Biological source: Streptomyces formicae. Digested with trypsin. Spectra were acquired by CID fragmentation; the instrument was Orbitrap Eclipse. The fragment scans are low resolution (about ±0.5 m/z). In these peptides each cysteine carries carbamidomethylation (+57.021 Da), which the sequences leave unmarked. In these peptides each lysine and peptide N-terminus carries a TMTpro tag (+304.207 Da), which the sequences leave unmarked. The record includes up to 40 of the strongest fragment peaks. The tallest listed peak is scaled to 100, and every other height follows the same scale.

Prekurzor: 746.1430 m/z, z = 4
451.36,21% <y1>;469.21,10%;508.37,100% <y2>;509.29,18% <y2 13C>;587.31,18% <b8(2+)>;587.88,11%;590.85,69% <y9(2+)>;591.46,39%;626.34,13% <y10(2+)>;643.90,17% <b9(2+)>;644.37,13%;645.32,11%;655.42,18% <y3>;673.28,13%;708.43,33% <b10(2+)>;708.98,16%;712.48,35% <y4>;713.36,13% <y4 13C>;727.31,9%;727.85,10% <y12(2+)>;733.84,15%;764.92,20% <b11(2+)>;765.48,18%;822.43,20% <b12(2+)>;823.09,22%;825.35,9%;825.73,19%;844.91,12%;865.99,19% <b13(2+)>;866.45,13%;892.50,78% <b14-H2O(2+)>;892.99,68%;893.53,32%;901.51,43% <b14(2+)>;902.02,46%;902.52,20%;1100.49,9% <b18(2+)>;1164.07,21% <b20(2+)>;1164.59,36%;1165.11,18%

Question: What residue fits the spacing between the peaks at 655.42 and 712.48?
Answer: It works out to 57.06, which fits glycine (G) (residue mass 57.02).

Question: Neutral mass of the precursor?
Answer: M = (m/z − 1.00728) × 4 = 2980.543 Da.

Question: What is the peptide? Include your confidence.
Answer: HLGDAFEVIELDSAPGNEAGFGK
Estimated confidence: 99%